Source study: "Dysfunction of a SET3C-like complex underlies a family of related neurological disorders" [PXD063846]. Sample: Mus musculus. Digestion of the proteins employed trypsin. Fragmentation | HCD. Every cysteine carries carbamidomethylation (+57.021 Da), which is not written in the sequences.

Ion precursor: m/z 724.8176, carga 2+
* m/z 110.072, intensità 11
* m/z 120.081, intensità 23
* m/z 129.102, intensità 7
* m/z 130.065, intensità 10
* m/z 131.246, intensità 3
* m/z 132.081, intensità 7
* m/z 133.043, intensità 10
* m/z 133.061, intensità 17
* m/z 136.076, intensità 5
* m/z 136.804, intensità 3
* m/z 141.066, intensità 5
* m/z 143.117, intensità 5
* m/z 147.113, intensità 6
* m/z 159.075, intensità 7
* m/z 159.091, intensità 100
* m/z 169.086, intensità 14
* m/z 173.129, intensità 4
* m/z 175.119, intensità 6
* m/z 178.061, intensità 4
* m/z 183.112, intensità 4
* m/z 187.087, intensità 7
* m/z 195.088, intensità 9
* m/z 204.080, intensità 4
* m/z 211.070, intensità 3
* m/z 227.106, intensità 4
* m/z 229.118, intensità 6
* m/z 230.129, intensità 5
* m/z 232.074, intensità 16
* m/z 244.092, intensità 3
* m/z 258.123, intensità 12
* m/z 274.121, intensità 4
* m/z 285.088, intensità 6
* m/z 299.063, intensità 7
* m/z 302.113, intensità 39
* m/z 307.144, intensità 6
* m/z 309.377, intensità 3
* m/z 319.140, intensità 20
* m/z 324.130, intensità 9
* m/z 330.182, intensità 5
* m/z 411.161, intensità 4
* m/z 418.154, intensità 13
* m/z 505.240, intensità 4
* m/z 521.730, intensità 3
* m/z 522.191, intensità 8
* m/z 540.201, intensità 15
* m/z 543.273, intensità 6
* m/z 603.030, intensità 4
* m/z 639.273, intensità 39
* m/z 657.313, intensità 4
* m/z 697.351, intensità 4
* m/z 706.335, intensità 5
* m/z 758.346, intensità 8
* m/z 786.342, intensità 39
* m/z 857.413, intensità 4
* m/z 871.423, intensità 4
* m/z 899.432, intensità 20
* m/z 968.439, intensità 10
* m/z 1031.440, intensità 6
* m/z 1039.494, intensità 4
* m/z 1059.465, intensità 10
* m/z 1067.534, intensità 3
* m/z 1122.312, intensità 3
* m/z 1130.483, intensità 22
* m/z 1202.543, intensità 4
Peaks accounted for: 110.072 (Imm-H); 120.081 (Imm-F); 133.043 (Imm-C(cam)); 133.061 (y1); 159.091 (Imm-W); 195.088 (b2); 204.080 (CA-CO internal); 229.118 (EV internal); 230.129 (AW-CO internal); 232.074 (CA internal); 258.123 (AW internal); 274.121 (IC internal); 302.113 (y2-NH3); 319.140 (y2); 324.130 (b3); 411.161 (b4); 418.154 (CAW internal); 522.191 (b5-H2O); 540.201 (b5); 639.273 (b6); 758.346 (a7); 786.342 (b7); 899.432 (b8); 1059.465 (b9); 1130.483 (b10)
Peptide candidates:
1. GHESEVFICAWN - 99%
Modified residues: only the fixed ones; Bond coverage: 10 of 11; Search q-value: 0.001; Precursor neutral mass: 1447.621 Da; Residues the ladder does not order: G1-H2